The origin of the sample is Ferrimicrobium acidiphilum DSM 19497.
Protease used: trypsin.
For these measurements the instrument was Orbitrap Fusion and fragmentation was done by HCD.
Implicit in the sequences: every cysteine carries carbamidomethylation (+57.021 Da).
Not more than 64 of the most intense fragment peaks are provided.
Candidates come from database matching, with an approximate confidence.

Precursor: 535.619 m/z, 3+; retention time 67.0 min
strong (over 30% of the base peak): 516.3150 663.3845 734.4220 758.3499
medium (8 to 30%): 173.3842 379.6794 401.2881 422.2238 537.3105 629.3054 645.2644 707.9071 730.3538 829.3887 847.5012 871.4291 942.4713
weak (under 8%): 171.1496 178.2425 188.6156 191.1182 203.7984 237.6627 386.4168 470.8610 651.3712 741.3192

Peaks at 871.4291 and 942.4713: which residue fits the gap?
The spacing comes out at 71.0422. That corresponds to alanine (A), residue mass 71.0371.

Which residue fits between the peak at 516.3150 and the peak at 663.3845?
The gap amounts to 147.0695; the matching residue is phenylalanine (F) at residue mass 147.0684.

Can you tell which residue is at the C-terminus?
That is arginine (R).

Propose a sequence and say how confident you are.
ISHYQEIAFDLLR
Match probability: 0.99
Runners-up: none

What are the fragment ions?
401.2881 (y3) | 516.3150 (y4) | 663.3845 (y5) | 734.4220 (y6) | 847.5012 (y7) | 629.3054 (b5) | 758.3499 (b6) | 379.6794 (b6++) | 871.4291 (b7) | 942.4713 (b8) | 741.3192 (b6-NH3) | 730.3538 (a6)

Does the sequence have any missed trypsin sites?
No.

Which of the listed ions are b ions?
b5, b6, b7 and b8.

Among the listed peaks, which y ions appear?
y3, y4, y5, y6 and y7.

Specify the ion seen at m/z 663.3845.
It is y5 at m/z 663.3845: the last 5 residues (FDLLR), charge 1+.